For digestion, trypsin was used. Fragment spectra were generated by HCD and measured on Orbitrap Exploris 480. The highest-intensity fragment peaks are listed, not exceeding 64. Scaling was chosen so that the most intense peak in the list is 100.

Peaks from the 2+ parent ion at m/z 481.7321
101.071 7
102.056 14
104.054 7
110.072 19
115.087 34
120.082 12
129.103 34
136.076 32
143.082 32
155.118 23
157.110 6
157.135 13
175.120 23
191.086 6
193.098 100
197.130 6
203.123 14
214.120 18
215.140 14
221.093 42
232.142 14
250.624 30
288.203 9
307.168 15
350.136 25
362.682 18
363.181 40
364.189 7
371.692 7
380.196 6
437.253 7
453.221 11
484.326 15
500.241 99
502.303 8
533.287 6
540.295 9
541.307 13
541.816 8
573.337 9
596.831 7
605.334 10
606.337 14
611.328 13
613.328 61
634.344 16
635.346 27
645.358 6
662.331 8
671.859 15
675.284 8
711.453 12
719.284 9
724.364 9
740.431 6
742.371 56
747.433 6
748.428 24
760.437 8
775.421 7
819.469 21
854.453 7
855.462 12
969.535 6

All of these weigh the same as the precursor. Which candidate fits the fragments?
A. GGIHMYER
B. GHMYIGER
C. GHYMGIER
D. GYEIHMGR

D

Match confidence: secure
Ion assignments: 102.06 [imm(E)] | 104.05 [imm(M)] | 110.07 [imm(H)] | 136.08 [imm(Y)] | 157.11 [y1-H2O] | 175.12 [y1] | 193.10 [a2] | 221.09 [b2] | 232.14 [y2] | 250.62 [y4++] | 307.17 [y5++] | 350.14 [b3] | 362.68 [y6-H2O++] | 363.18 [y3] | 371.69 [y6++] | 380.20 [int(EIH)] | 453.22 [y7++] | 500.24 [y4] | 613.33 [y5] | 724.36 [y6-H2O] | 742.37 [y6]